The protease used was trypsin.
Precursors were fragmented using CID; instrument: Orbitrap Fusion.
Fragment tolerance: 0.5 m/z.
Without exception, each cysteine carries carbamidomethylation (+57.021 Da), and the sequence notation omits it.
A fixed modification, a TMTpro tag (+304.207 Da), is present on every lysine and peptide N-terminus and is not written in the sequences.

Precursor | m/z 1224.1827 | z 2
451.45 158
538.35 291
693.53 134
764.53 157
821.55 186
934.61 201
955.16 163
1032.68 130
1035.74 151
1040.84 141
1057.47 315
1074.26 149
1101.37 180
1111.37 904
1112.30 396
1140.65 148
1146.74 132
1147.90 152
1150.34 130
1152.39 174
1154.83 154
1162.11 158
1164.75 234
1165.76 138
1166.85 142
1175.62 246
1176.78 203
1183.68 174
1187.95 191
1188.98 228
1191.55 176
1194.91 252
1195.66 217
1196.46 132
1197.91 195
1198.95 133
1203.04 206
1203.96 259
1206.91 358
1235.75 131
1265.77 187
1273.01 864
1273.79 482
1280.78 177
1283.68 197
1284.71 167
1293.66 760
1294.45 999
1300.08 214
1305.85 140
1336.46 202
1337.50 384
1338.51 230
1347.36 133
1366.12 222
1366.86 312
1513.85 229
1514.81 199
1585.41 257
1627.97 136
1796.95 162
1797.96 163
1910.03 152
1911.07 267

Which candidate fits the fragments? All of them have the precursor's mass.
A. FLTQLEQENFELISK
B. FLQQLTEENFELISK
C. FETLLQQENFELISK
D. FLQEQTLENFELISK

Selected: B, FLQQLTEENFELISK.

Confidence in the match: 99%
Assigned peaks: y1 451.45; y2 538.35; b3 693.53; y4 764.53; b4 821.55; b5 934.61; b6 1035.74; y6 1040.84; b7-H2O 1146.74; y7 1154.83; b7 1164.75; b7 isotope 1165.76; y8-H2O or a8 1265.77; y8 1283.68; y8 isotope 1284.71; b8 1293.66; y10 1513.85; y10 isotope 1514.81; b12 1796.95; b12 isotope 1797.96; b13 1910.03